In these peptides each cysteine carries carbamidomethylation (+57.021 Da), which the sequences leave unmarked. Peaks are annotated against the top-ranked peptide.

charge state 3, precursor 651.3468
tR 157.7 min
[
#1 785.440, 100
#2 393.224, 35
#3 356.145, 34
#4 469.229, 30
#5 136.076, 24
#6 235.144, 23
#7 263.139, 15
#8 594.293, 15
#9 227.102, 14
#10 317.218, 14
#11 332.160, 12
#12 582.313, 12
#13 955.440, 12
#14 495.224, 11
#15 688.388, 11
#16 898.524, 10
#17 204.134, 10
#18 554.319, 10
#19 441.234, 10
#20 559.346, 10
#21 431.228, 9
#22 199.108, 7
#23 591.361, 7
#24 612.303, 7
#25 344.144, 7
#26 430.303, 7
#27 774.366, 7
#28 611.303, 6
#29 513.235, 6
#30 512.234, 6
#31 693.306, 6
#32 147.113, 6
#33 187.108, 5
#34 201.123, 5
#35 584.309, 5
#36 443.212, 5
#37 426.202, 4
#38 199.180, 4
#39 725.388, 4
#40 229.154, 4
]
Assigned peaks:
immonium Y 136.08
y1 147.11
y2-17 187.11
int PE-28 199.11
y2 204.13
int PE 227.10
a2 235.14
b2 263.14
y3 317.22
int LDD 344.14
int PEE 356.15
y7^2 393.22
b3 426.20
y4 430.30
int VLDD 443.21
int IPEE 469.23
b4-18 495.22
b4 513.24
y5 559.35
int PEEIL 582.31
a5 584.31
b5-18 594.29
b5 612.30
y6 688.39
b6 725.39
y7 785.44
y8 898.52
b8 955.44
Suggested sequence: YVYSVLDDVIPEEILGK
Estimated confidence: 0.99
PTMs: none
Monoisotopic mass: 1951.0190 Da
Protein: Dual specificity mitogen-activated protein kinase kinase 4 (Map2k4, P47809)
Location: 189-205
Protein's organism: Mus musculus
Measured neutral mass: 1951.019 Da

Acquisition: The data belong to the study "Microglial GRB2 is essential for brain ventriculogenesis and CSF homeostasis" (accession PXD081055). The specimen is from Mus musculus. Experimental condition: material: whole brain; genotype: microglia-specific Grb2 knockout (Cx3cr1-Cre Grb2 fl/fl); health: hydrocephalus. Cleavage enzyme: trypsin. Data were collected with HCD fragmentation on Q Exactive Plus.